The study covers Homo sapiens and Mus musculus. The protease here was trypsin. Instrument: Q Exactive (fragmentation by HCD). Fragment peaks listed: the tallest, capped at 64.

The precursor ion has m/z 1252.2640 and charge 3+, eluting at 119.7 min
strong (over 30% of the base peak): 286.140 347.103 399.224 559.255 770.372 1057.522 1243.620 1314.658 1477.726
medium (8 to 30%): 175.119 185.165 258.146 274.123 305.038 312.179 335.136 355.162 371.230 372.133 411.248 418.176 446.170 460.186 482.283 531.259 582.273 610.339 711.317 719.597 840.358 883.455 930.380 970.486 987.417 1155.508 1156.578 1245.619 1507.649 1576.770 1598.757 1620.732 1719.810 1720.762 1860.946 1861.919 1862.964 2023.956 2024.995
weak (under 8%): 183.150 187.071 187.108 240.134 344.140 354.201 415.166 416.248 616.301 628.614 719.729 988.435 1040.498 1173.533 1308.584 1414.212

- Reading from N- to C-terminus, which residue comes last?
  Arginine, written R.

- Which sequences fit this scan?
  ADVLC(cam)PGGC(cam)PLEEFSVYGNIVYASVSSIC(cam)GAAVHR
Conf.: confident

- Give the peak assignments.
  175.119 y1, 312.179 y2, 411.248 y3, 482.283 y4, 610.339 y6, 770.372 y7, 883.455 y8, 970.486 y9, 1057.522 y10, 1156.578 y11, 1243.620 y12, 1314.658 y13, 1477.726 y14, 1576.770 y15, 1860.946 y18, 1598.757 y30^2, 187.071 b2, 286.140 b3, 399.224 b4, 559.255 b5, 930.380 b9, 1040.498 y10-NH3, 258.146 a3, 371.230 a4, 531.259 a5, 187.108 internal SV, 274.123 internal LC(cam), 335.136 internal YGN, 372.133 internal C(cam)PGG, 418.176 internal SIC(cam)G, 582.273 internal PGGC(cam)PL, 616.301 internal PLEEF

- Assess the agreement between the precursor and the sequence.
  The calculated m/z is 1252.2603, so the error is +3.0 ppm.